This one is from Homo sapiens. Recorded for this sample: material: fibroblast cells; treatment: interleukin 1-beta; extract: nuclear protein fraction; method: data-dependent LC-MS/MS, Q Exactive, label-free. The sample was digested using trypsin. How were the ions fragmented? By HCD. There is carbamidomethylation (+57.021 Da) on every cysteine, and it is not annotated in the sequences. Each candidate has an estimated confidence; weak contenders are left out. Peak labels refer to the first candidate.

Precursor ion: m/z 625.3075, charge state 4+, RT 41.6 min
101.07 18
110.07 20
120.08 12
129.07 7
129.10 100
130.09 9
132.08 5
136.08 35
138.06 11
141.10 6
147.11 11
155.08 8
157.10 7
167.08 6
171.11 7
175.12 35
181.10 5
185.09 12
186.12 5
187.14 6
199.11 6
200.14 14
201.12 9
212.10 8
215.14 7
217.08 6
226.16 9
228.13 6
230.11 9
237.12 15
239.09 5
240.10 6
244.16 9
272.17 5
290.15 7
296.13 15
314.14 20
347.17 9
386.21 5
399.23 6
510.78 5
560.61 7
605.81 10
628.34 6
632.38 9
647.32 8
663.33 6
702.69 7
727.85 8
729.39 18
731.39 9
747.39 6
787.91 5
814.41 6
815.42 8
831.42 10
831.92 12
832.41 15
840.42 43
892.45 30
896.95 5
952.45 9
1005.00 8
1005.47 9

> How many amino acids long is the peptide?
22 residues.

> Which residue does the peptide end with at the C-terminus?
Arginine [R].

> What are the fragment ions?
a2 (101.07) | immonium F (120.08) | b2 (129.07) | immonium Y (136.08) | y1 (175.12) | b3-H2O (212.10) | b3 (230.11) | y2 (290.15) | int. PSE-H2O (296.13) | int. PSE (314.14) | y14+++ (560.61) | y10++ (605.81) | y11++ (663.33) | y18+++ (702.69) | y12++ (727.85) | y21+++ (814.41) | y14-H2O++ (831.42) | y14-NH3++ (831.92) | y14-NH3++ isotope (832.41) | y14++ (840.42) | y15++ (896.95) | y17++ (1005.00)

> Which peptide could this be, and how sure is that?
GATYPSEIPKEDSTTFAKREDR, almost certain, 99%

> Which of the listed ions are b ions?
b2 and b3.

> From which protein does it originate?
LIM domain only protein 7 (LMO7, Q8WWI1), residues 835 to 856.

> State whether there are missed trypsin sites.
Count: 3. Location: after K10, K18 and R19.

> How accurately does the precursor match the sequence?
Since the calculated m/z is 625.3094, the error works out to -3.0 ppm.